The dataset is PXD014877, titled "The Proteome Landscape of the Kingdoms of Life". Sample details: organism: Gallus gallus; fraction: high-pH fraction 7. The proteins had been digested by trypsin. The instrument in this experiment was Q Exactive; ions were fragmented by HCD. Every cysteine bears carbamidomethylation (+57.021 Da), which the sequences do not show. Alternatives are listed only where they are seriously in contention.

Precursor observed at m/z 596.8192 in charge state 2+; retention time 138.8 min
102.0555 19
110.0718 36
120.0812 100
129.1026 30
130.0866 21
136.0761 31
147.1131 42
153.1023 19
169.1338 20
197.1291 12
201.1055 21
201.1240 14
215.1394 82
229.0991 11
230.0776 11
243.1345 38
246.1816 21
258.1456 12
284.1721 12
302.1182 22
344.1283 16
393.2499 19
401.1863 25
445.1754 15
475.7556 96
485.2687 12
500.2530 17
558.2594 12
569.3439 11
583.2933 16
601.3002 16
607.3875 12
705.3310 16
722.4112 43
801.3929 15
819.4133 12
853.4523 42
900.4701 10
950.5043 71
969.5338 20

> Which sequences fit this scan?
LEPMDTIFVK
P(correct): 0.99

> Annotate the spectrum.
E immonium = 102.0555 | F immonium = 120.0812 | y1-H2O = 129.1026 | y1-NH3 = 130.0866 | y1 = 147.1131 | internal PM-CO = 201.1055 | a2 = 215.1394 | internal PM = 229.0991 | b2 = 243.1345 | y2 = 246.1816 | internal PMD = 344.1283 | y3 = 393.2499 | internal PMDT = 445.1754 | y8 2+ = 475.7556 | internal PMDTI = 558.2594 | y5 = 607.3875 | internal PMDTIF = 705.3310 | y6 = 722.4112 | y7 = 853.4523 | y8 = 950.5043

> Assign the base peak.
Peak m/z 120.0812 -> F immonium: the immonium ion of phenylalanine.

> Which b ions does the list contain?
b2.

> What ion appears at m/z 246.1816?
m/z 246.1816 is due to y2, that is, the last 2 residues (VK), charge 1+.

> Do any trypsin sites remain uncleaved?
It has none.